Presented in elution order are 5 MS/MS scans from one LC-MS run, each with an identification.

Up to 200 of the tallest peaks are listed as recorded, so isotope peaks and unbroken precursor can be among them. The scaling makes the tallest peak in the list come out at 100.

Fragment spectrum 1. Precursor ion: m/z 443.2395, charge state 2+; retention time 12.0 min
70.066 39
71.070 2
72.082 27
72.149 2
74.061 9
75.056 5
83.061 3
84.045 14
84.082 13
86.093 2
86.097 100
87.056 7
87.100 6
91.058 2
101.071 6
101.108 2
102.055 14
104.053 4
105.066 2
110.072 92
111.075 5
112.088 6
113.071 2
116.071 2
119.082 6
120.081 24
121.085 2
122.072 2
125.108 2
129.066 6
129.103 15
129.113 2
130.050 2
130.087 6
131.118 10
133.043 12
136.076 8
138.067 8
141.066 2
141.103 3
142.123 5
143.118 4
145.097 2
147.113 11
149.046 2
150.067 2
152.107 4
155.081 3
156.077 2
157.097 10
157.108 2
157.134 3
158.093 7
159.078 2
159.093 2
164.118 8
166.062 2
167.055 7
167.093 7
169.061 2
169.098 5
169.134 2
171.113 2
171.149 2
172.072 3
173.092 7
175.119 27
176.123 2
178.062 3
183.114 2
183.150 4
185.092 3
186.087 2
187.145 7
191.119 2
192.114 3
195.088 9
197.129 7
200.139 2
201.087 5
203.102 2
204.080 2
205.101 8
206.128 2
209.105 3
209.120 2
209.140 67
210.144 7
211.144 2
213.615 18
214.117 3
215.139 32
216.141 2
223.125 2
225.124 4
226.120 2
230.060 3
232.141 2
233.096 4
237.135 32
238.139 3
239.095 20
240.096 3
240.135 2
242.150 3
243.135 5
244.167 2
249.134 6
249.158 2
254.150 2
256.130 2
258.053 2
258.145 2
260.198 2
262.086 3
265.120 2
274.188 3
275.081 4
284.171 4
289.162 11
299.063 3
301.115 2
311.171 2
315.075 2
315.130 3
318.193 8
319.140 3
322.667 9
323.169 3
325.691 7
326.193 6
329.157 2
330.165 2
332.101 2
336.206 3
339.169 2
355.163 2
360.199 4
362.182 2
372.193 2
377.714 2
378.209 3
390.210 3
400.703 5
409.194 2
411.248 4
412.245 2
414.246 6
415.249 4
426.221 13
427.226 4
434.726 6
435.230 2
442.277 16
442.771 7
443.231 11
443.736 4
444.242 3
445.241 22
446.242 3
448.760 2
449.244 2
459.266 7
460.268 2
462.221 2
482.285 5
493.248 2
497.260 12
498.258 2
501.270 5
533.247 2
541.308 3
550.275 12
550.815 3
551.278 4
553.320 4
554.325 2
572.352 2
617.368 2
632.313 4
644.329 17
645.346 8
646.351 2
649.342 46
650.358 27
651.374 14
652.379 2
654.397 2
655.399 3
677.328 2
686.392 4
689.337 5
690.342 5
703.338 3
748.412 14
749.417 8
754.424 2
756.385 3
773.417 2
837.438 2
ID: HVVGGGFGR (prob. 99%)
Modifications: none | Backbone bonds with an ion: 6 of 8
Peak assignments:
| m/z | ion |
|---|---|
| 110.072 | imm. H |
| 209.140 | a2 |
| 649.342 | y7 |
| 237.135 | b2 |
| 72.082 | imm. V |
| 175.119 | y1 |
| 120.081 | imm. F |
| 748.412 | y8 |
| 550.275 | y6 |
| 318.193 | b3-H2O |
| 749.417 | y8 iso1 |
| 158.093 | y1-NH3 |
| 210.144 | a2 iso1 |
| 112.088 | imm. R-NH3 |
| 434.726 | parent-NH3^2 |
| 111.075 | imm. H iso1 |
| 551.278 | y6 iso1 |
| 632.313 | y7-NH3 |
| 214.117 | int(VGG) |
| 319.140 | int(GGGF) |
| 172.072 | int(GGG) |
| 238.139 | b2 iso1 |
| 336.206 | b3 |
| 232.141 | y2 |
| 121.085 | imm. F iso1 |
| 176.123 | y1 iso1 |
| 129.113 | imm. R |
| 362.182 | y3-NH3 |
| 435.230 | parent-NH3^2 iso1 |
| 493.248 | y5 |
| 533.247 | y6-NH3 |
| 157.108 | y1-H2O |

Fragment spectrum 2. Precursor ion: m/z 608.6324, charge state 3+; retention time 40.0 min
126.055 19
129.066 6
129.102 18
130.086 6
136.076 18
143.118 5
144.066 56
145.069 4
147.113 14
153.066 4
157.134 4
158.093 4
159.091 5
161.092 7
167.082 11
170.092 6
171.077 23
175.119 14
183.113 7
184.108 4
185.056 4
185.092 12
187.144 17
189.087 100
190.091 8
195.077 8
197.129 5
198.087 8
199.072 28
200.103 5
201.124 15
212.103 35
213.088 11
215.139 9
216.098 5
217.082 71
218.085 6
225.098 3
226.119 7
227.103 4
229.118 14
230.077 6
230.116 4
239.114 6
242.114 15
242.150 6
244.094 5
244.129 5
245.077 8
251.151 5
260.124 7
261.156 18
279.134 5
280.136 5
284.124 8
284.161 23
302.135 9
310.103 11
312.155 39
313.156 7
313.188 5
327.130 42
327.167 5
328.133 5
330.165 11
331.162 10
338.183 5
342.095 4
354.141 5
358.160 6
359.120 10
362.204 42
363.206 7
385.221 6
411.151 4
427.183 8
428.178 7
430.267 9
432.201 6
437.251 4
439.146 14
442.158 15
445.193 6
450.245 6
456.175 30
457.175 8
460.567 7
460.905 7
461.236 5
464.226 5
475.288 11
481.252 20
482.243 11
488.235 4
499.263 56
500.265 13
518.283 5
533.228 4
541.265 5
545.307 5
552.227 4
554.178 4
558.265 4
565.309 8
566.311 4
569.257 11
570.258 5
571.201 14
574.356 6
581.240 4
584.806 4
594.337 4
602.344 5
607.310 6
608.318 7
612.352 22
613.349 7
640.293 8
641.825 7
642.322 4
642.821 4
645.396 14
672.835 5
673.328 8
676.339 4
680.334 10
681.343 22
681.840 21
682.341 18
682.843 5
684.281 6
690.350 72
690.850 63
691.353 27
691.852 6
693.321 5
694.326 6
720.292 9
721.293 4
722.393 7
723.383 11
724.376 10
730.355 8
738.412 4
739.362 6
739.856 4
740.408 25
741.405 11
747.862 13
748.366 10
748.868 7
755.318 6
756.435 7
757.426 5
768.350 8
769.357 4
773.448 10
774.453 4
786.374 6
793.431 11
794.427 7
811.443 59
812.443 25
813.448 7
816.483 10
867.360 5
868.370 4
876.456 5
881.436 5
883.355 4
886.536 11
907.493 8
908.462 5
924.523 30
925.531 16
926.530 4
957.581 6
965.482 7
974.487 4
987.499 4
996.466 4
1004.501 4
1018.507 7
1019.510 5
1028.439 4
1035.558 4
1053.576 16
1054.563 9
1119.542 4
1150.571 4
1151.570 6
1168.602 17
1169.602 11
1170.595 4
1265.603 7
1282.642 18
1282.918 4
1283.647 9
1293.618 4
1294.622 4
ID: DTLDPNDELAQIHTNK (prob. 99%)
Modifications: none | Backbone bonds with an ion: 14 of 15
Peak assignments:
| m/z | ion |
|---|---|
| 189.087 | a2 |
| 690.350 | y12^2 |
| 217.082 | b2 |
| 690.850 | y12^2 iso1 |
| 811.443 | y7 |
| 499.263 | y4 |
| 327.130 | int(DPN) |
| 362.204 | y3 |
| 312.155 | b3-H2O |
| 212.103 | int(PN) |
| 456.175 | int(PNDE) |
| 924.523 | y8 |
| 199.072 | b2-H2O |
| 691.353 | y12^2 iso2 |
| 740.408 | y6 |
| 812.443 | y7 iso1 |
| 681.343 | y12-H2O^2 |
| 612.352 | y5 |
| 681.840 | y12-H2O^2 iso1 |
| 481.252 | y4-H2O |
| 1282.642 | y11 |
| 682.341 | y12-H2O^2 iso2 |
| 261.156 | y2 |
| 129.102 | y1-H2O |
| 187.144 | int(TL-CO) |
| 1168.602 | y10 |
| 1053.576 | y9 |
| 925.531 | y8 iso1 |
| 201.124 | int(LD-CO) |
| 442.158 | int(DPND) |
| 147.113 | y1 |
| 229.118 | int(LD) |
| 747.862 | y13^2 |
| 500.265 | y4 iso1 |
| 185.092 | int(DP-CO) |
| 330.165 | b3 |
| 213.088 | int(DP) |
| 569.257 | int(PNDEL) |
| 723.383 | y6-NH3 |
| 1169.602 | y10 iso1 |
| 793.431 | y7-H2O |
| 748.366 | y13^2 iso1 |
| 359.120 | int(NDE) |
| 215.139 | int(TL) |
| 1283.647 | y11 iso1 |
| 190.091 | a2 iso1 |
| 640.293 | int(PNDELA) |
| 198.087 | int(TN-H2O) |
| 457.175 | int(PNDE) iso1 |
| 245.077 | int(DE) |
| 907.493 | y8-NH3 |
| 427.183 | b4-H2O |
| 363.206 | y3 iso1 |
| 794.427 | y7-H2O iso1 |
| 813.448 | y7 iso2 |
| 748.868 | y13^2 iso2 |
| 641.825 | y11^2 |
| 722.393 | y6-H2O |
| 313.156 | b3-H2O iso1 |
| 1265.603 | y11-NH3 |
| 445.193 | b4 |
| 230.077 | int(ND) |
| 450.245 | int(AQIH) |
| 130.086 | y1-NH3 |
| 691.852 | y12^2 iso3 |
| 358.160 | int(DEL) |
| 218.085 | b2 iso1 |
| 239.114 | int(HT) |
| 242.150 | int(QI) |
| 1151.570 | y10-NH3 |
| 328.133 | int(DPN) iso1 |
| 216.098 | int(TN) |
| 682.843 | y12-H2O^2 iso3 |
| 244.129 | y2-NH3 |
| 251.151 | int(IH) |
| 313.188 | int(LAQ) |
| 200.103 | int(AQ) |
| 197.129 | int(TL-H2O) |
| 570.258 | int(PNDEL) iso1 |
| 518.283 | y9-H2O^2 |
| 642.322 | y11^2 iso1 |
| 1170.595 | y10 iso2 |
| 584.806 | y10^2 |
| 926.530 | y8 iso2 |
| 1035.558 | y9-H2O |
| 642.821 | y11^2 iso2 |
| 184.108 | int(PN-CO) |
| 594.337 | y5-H2O |

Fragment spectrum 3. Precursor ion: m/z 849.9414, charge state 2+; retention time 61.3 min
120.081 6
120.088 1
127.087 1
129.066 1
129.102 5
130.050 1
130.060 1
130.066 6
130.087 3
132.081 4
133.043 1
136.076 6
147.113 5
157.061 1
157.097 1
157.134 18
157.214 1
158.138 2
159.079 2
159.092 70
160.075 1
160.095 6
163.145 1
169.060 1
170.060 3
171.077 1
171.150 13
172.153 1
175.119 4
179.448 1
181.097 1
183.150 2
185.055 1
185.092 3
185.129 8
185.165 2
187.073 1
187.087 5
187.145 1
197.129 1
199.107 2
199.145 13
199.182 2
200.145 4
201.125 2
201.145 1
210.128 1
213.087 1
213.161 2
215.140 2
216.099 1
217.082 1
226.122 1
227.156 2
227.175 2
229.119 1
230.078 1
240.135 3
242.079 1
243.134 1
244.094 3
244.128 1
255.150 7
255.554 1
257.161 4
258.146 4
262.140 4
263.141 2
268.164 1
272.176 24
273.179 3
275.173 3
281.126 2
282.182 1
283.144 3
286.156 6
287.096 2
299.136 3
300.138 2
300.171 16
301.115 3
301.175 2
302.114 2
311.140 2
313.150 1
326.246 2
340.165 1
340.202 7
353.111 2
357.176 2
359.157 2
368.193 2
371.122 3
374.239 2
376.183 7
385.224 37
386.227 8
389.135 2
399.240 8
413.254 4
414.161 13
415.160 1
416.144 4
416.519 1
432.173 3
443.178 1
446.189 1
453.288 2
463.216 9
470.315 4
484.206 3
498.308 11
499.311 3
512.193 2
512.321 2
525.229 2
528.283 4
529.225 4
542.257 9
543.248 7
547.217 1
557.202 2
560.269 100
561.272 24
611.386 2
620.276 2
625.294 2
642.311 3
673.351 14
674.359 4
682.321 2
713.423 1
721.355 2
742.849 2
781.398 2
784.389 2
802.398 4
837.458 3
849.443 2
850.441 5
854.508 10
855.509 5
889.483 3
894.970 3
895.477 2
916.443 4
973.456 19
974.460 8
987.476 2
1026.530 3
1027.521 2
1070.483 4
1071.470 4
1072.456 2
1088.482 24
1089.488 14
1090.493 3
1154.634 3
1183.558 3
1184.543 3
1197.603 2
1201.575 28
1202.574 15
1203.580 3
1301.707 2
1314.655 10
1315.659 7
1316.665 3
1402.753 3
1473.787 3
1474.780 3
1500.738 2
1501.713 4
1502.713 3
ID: VVWLLDGNELPSNDK (prob. 99%)
Modifications: none | Backbone bonds with an ion: 13 of 14
Peak assignments:
| m/z | ion |
|---|---|
| 560.269 | y5 |
| 159.092 | imm. W |
| 385.224 | b3 |
| 1201.575 | y11 |
| 272.176 | int(WL-CO) |
| 561.272 | y5 iso1 |
| 1088.482 | y10 |
| 973.456 | y9 |
| 300.171 | int(WL) |
| 1202.574 | y11 iso1 |
| 673.351 | y6 |
| 1089.488 | y10 iso1 |
| 171.150 | a2 |
| 414.161 | int(PSND) |
| 199.145 | b2 |
| 498.308 | b4 |
| 1314.655 | y12 |
| 463.216 | y4 |
| 542.257 | y5-H2O |
| 399.240 | int(VWL) |
| 386.227 | b3 iso1 |
| 974.460 | y9 iso1 |
| 543.248 | y5-NH3 |
| 1315.659 | y12 iso1 |
| 376.183 | y3 |
| 286.156 | int(VW) |
| 160.095 | imm. W iso1 |
| 147.113 | y1 |
| 129.102 | y1-H2O |
| 528.283 | int(WLLD) |
| 802.398 | y7 |
| 674.359 | y6 iso1 |
| 262.140 | y2 |
| 916.443 | y8 |
| 470.315 | a4 |
| 1071.470 | y10-NH3 |
| 413.254 | int(WLL) |
| 416.144 | int(DGNE) |
| 1070.483 | y10-H2O |
| 273.179 | int(WL-CO) iso1 |
| 1203.580 | y11 iso2 |
| 299.136 | int(PSN) |
| 130.087 | y1-NH3 |
| 1090.493 | y10 iso2 |
| 1316.665 | y12 iso2 |
| 1026.530 | b9 |
| 185.092 | int(PS) |
| 1183.558 | y11-H2O |
| 499.311 | b4 iso1 |
| 1184.543 | y11-NH3 |
| 244.094 | int(NE) |
| 301.115 | int(GNE) |
| 199.182 | int(LL-CO) |
| 201.125 | int(LD-CO) |
| 1500.738 | y13 |
| 359.157 | y3-NH3 |
| 227.175 | int(LL) |
| 784.389 | y7-H2O |
| 301.175 | int(WL) iso1 |
| 215.140 | int(EL-CO) |
| 357.176 | int(NEL) |
| 512.321 | int(VWLL) |
| 611.386 | b5 |
| 281.126 | int(PSN-H2O) |
| 415.160 | int(PSND) iso1 |
| 446.189 | y4-NH3 |
| 229.119 | int(LD) |
| 216.099 | int(NE-CO) |
| 172.153 | a2 iso1 |
| 230.078 | int(ND) |
| 243.134 | int(EL) |
| 157.097 | int(PS-CO) |
| 244.128 | y2-H2O |
Another precursor seems to contribute: AIEGSDWDTVATFYHPNGVIVQK (3+, m/z 849.76): b2 185.129, y2 275.173, y3 374.239, y8 854.508, y10 1154.634, y11 1301.707, y12 1402.753, y13 1473.787

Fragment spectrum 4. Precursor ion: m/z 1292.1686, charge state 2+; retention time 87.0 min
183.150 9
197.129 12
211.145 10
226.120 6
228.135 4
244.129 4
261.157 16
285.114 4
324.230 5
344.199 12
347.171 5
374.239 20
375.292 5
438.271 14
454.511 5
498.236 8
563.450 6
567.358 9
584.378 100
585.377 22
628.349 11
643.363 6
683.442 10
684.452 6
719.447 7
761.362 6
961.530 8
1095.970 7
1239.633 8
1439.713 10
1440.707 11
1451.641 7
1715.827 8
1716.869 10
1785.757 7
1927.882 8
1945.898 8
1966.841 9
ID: LGAPVFGNLFQAEYDDYVPILNK (prob. 90%)
Modifications: none | Backbone bonds with an ion: 8 of 22
Peak assignments:
| m/z | ion |
|---|---|
| 584.378 | y5 |
| 585.377 | y5 iso1 |
| 374.239 | y3 |
| 261.157 | y2 |
| 438.271 | b5 |
| 344.199 | int(PVF) |
| 197.129 | int(PV) |
| 1440.707 | y12 iso1 |
| 628.349 | int(PVFGNL) |
| 211.145 | int(PI) |
| 1439.713 | y12 |
| 683.442 | y6 |
| 183.150 | int(PI-CO) |
| 567.358 | y5-NH3 |
| 961.530 | y8 |
| 1239.633 | y10 |
| 226.120 | int(GAP) |
| 684.452 | y6 iso1 |
| 324.230 | int(PIL) |
| 347.171 | int(FQA) |
| 244.129 | y2-NH3 |
| 228.135 | int(NL) |

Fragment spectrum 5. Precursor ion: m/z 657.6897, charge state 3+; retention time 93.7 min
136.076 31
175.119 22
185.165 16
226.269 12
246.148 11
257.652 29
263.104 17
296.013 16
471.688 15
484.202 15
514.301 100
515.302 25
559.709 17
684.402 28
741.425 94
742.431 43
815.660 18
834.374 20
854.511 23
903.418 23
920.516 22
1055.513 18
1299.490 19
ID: FDFWHAVTLLGGIPLER (prob. 90%)
Modifications: none | Backbone bonds with an ion: 7 of 16
Peak assignments:
| m/z | ion |
|---|---|
| 514.301 | y4 |
| 741.425 | y7 |
| 742.431 | y7 iso1 |
| 257.652 | y4^2 |
| 684.402 | y6 |
| 515.302 | y4 iso1 |
| 903.418 | b7 |
| 854.511 | y8 |
| 175.119 | y1 |
| 263.104 | b2 |

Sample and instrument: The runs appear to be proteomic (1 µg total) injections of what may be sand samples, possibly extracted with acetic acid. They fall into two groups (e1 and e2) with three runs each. Enzyme used for proteolysis: trypsin. Fragmentation by HCD.